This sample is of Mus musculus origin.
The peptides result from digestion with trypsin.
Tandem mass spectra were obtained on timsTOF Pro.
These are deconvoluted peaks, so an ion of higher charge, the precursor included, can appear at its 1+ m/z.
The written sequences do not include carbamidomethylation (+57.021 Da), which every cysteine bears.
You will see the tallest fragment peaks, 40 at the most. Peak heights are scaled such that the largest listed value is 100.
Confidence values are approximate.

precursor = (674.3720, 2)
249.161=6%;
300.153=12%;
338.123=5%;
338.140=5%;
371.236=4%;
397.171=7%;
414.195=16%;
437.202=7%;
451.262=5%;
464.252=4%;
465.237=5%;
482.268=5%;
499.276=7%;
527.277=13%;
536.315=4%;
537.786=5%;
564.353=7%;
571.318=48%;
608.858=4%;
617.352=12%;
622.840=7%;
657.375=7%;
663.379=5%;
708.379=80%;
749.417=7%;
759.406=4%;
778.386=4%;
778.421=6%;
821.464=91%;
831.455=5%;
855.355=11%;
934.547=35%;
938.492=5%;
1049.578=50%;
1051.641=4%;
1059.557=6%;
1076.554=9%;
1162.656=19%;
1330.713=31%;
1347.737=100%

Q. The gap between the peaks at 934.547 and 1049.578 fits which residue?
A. The distance between the peaks is 115.031, which fits the residue mass of aspartate (D), 115.027.

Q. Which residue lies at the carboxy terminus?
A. R, arginine.

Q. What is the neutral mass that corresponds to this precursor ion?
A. It is 1346.729 Da, since (m/z − 1.00728) × 2 gives that value.

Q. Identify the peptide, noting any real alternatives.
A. NALDILHAEVPR (secure)

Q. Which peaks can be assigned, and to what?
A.
300.153: int. ALD
371.236: y(3)
397.171: b(4)-NH3
414.195: b(4)
482.268: y(4)-H2O
527.277: b(5)
571.318: y(5)
617.352: y(11)^2+
708.379: y(6)
759.406: b(7)-H2O
821.464: y(7)
934.547: y(8)
1049.578: y(9)
1059.557: b(10)-NH3
1076.554: b(10)
1162.656: y(10)
1347.737: p

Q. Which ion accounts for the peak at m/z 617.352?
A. The ion y(11)^2+ gives the peak at m/z 617.352; it corresponds to the last 11 residues (ALDILHAEVPR), charge 2+.

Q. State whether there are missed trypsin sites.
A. Zero missed sites.